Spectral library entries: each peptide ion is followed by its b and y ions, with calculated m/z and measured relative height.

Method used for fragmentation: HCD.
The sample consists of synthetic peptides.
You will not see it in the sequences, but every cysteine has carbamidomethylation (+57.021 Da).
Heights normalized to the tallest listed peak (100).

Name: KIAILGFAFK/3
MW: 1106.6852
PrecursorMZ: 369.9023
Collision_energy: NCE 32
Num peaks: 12
147.113 12 y1
213.657 3 b4++
242.186 1 b2
270.199 3 b5++
285.158 2 y5++
294.181 7 y2
313.223 44 b3
426.307 44 b4
539.392 13 b5
569.308 100 y5
682.392 9 y6
795.476 1 y7

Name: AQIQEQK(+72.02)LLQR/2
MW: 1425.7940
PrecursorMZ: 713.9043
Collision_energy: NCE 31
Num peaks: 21
175.119 44 y1
200.103 100 b2
303.178 17 y2
313.187 18 b3
365.235 1 y5++
416.262 26 y3
429.264 1 y6++
441.246 3 b4
493.785 1 y7++
506.277 1 b8++
529.346 16 y4
557.814 1 y8++
570.288 5 b5
698.347 3 b6
729.462 15 y5
857.520 25 y6
898.463 2 b7
986.563 46 y7
1011.547 1 b8
1114.621 39 y8
1227.706 24 y9

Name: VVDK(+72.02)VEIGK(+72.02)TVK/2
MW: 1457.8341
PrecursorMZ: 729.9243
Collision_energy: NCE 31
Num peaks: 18
147.113 57 y1
199.144 42 b2
246.181 17 y2
314.171 46 b3
347.229 30 y3
514.287 23 b4
547.345 12 y4
573.342 7 y9++
604.366 49 y5
613.356 11 b5
717.451 50 y6
742.398 2 b6
846.493 89 y7
855.482 1 b7
945.562 100 y8
1145.678 30 y9
1260.705 58 y10
1359.773 1 y11

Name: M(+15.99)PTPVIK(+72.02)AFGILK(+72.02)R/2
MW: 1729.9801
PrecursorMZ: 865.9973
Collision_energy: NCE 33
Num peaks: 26
175.119 7 y1
245.095 52 b2
346.143 15 b3
375.235 4 y2
443.196 1 b4
488.319 6 y3
538.827 1 y8++
542.264 5 b5
595.369 2 y9++
601.403 2 y4
655.348 2 b6
658.425 16 y5
693.429 10 y11++
743.953 1 y12++
792.480 1 y13++
805.493 22 y6
855.464 1 b7
876.530 41 y7
926.502 1 b8
1073.570 1 b9
1076.646 47 y8
1189.730 40 y9
1288.799 9 y10
1385.851 100 y11
1486.899 10 y12
1583.952 3 y13

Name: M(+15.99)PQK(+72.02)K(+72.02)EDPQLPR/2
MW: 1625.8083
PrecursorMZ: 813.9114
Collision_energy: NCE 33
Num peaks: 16
175.119 11 y1
245.095 5 b2
272.172 27 y2
373.154 3 b3
385.256 4 y3
573.270 4 b4
610.367 100 y5
725.394 11 y6
740.394 9 y11++
773.386 3 b5
854.437 17 y7
1017.456 3 b7
1054.553 25 y8
1254.669 21 y9
1382.727 5 y10
1479.780 4 y11

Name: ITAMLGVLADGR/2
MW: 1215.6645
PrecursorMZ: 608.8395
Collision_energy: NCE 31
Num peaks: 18
175.119 100 y1
215.139 6 b2
232.140 29 y2
286.176 8 b3
347.167 6 y3
400.735 1 y8++
417.217 5 b4
418.204 5 y4
466.255 1 y9++
530.301 1 b5
531.289 12 y5
552.298 1 y11++
630.357 5 y6
687.378 22 y7
800.462 24 y8
931.503 5 y9
1002.540 15 y10
1103.588 6 y11

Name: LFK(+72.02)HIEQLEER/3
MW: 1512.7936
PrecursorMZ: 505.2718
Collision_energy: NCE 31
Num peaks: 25
175.119 100 y1
261.160 17 b2
273.648 2 y4++
299.671 16 b4++
304.162 74 y2
337.677 1 y5++
420.734 16 b6++
433.204 50 y3
458.740 3 y7++
461.276 29 b3
484.764 14 b7++
527.270 67 y8++
546.288 67 y4
598.335 48 b4
627.328 94 y9++
674.347 75 y5
700.862 89 y10++
711.419 9 b5
803.389 74 y6
840.461 24 b6
916.473 82 y7
968.520 7 b7
1053.532 39 y8
1081.604 2 b8
1253.648 2 y9

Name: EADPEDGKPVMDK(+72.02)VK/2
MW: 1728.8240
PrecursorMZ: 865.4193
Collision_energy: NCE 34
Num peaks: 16
147.113 22 y1
201.087 2 b2
246.181 7 y2
316.114 2 b3
446.297 16 y3
561.324 6 y4
585.261 4 b11++
692.365 15 y5
707.866 41 y12++
791.433 4 y6
888.486 100 y7
1073.602 15 y9
1188.629 13 y10
1284.541 4 b12
1317.672 4 y11
1414.725 7 y12

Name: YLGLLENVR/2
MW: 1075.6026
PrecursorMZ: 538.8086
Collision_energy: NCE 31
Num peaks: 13
175.119 31 y1
259.140 3 y4++
274.187 4 y2
277.155 21 b2
315.682 1 y5++
334.176 17 b3
372.224 3 y6++
388.230 8 y3
517.273 17 y4
630.357 26 y5
743.441 7 y6
800.462 100 y7
913.547 10 y8